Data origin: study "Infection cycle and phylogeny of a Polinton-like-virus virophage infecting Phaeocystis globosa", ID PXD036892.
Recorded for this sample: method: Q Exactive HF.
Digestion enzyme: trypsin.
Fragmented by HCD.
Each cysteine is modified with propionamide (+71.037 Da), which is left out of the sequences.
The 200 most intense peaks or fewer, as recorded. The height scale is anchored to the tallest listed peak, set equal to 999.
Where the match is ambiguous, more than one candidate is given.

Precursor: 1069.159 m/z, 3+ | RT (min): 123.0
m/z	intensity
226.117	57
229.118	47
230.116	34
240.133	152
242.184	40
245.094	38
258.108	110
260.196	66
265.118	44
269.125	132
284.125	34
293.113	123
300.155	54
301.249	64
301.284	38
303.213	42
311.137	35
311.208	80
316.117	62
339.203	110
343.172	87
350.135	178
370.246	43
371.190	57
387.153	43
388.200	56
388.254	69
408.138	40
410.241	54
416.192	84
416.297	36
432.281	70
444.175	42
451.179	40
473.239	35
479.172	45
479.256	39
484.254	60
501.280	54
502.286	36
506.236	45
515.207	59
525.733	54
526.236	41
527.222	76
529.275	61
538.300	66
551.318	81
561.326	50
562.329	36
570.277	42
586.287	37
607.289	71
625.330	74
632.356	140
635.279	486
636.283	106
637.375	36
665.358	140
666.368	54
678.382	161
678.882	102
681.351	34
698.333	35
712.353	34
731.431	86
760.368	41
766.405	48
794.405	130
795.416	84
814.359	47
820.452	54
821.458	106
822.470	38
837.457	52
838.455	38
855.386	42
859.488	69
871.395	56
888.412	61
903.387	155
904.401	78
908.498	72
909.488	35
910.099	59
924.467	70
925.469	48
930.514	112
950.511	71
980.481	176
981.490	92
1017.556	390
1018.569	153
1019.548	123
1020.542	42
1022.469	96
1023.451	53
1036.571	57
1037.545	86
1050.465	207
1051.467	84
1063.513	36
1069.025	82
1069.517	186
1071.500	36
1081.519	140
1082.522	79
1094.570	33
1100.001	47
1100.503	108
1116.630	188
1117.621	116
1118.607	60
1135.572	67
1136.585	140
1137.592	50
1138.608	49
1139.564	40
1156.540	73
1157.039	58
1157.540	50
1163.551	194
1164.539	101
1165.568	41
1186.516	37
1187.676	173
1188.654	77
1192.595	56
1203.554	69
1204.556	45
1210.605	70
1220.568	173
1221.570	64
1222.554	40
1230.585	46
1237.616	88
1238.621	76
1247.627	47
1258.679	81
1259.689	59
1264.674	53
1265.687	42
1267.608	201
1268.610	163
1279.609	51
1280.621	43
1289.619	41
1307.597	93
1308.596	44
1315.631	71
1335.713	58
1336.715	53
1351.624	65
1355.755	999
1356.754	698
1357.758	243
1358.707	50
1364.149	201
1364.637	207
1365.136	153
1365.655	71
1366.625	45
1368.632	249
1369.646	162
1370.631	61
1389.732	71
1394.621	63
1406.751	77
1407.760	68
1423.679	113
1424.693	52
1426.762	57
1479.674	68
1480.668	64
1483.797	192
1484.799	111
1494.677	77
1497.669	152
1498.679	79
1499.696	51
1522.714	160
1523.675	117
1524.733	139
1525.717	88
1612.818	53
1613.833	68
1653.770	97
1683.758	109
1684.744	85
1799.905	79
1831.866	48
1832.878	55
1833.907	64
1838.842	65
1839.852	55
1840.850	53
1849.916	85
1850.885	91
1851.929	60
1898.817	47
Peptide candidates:
#1 RADYEPGNFLGSSQWETGETWENYQLK: secure
Modifications: none; Elemental formula: C143H201N37O48; Calculated monoisotopic mass: 3204.4425 Da; Share of listed intensity explained: 30%; Cleavages seen: 20 of 26
Annotation: 635.279 b5, 1368.632 y11, 1050.465 b9, 1267.608 y10, 1163.551 b10, 350.135 internal ADY, 980.481 y7, 1220.568 b11, 1268.610 y10+i, 1369.646 y11+i, 1522.714 b14, 903.387 b8, 1497.669 y12, 1081.519 y8, 665.358 y5, 269.125 internal PGN, 794.405 y6, 1683.758 y13, 636.283 b5+i, 1022.469 a9, 1307.597 b12, 981.490 y7+i, 343.172 b3, 1051.467 b9+i, 416.192 internal PGNF, 551.318 y4, 1498.679 y12+i, 1082.522 y8+i, 1203.554 b11-17, 388.254 y3, 1479.674 y12-18, 260.196 y2, 1351.624 y11-17, 1480.668 y12-18+i, 1221.570 b11+i, 1394.621 b13, 529.275 internal PGNFL, 525.733 b9(2+), 1279.609 a12, 1898.817 y15, 1204.556 b11-17+i, 506.236 b4, 479.172 internal ADYE, 1308.596 b12+i, 1280.621 a12+i, 370.246 y3-18, 526.236 b9(2+)+i, 408.138 internal DYE, 242.184 y2-18, 1063.513 y8-18, 284.125 internal EPG